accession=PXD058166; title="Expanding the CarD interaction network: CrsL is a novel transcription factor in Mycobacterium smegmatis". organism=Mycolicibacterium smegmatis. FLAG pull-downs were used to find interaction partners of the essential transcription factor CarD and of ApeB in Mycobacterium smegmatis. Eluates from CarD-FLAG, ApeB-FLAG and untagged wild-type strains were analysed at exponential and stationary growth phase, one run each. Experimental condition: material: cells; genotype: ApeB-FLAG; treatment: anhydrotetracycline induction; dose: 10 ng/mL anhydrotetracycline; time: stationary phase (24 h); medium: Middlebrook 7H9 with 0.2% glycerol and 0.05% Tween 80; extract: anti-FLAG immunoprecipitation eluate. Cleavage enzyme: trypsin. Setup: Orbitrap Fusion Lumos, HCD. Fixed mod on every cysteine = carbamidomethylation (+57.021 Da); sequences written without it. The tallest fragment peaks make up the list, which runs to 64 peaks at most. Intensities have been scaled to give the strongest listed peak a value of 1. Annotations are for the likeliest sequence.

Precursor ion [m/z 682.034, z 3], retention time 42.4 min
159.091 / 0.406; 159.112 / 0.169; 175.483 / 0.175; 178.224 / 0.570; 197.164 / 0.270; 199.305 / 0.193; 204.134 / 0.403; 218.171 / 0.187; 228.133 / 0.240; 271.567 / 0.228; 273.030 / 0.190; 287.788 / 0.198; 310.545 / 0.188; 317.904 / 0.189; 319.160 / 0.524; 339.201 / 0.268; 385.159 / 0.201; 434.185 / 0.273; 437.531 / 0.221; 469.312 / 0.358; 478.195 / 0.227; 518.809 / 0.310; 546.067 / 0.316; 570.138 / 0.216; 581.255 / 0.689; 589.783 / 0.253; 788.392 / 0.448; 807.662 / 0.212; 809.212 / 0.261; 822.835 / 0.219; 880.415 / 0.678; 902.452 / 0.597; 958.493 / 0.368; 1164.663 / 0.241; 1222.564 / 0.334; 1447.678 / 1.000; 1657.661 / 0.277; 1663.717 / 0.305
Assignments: {"y2": 204.13, "y3": 319.16, "y4": 434.19, "y5": 581.26, "y7": 880.42, "y10": 1222.56, "y12": 1447.68, "y13^2": 788.39, "y16^2": 958.49, "b4": 469.31, "b9^2": 518.81, "b10": 1164.66, "b3-NH3": 339.20, "internal IN": 228.13, "Imm-W": 159.09}
Match: KINIKPQVDQWIFDDGK
How sure: high
Lower-ranked matches: none
Calculated mass: 2043.0789 Da
Intensity explained: 53%
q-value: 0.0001
Taxon: Mycolicibacterium smegmatis